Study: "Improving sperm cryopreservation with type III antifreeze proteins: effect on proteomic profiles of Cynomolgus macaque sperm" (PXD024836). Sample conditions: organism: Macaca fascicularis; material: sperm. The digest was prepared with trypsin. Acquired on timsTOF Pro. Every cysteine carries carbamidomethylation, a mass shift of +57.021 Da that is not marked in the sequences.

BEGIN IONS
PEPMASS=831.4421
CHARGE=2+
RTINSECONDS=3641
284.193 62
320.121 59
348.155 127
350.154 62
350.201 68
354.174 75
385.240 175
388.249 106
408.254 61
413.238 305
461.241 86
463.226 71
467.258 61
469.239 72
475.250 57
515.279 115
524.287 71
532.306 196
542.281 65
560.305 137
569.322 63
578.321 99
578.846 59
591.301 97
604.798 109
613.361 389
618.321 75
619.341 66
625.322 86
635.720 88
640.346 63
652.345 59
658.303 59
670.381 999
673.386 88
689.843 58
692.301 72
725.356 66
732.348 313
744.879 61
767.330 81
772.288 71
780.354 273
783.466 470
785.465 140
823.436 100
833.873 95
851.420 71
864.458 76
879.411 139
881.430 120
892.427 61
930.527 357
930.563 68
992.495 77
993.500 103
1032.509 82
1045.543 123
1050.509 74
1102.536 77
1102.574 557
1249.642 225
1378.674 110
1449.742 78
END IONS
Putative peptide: VIAEFGDFLGPQQIK (confidence 99%)
Calculated mass: 1660.8825 Da
Precursor mass error: -7.7 ppm
Precursor neutral mass: 1660.870 Da
Peak annotations: {"284.193": "b3", "320.121": "int. FGD", "354.174": "int. PQQ", "385.240": "a4", "388.249": "y3", "413.238": "b4", "467.258": "int. PQQI", "532.306": "a5", "542.281": "b5-H2O", "560.305": "b5", "613.361": "y5", "625.322": "y11²⁺", "670.381": "y6", "689.843": "y12²⁺", "725.356": "y13²⁺", "732.348": "b7", "783.466": "y7", "851.420": "a8", "879.411": "b8", "930.527": "y8", "992.495": "b9", "1045.543": "y9", "1102.574": "y10", "1249.642": "y11", "1378.674": "y12"}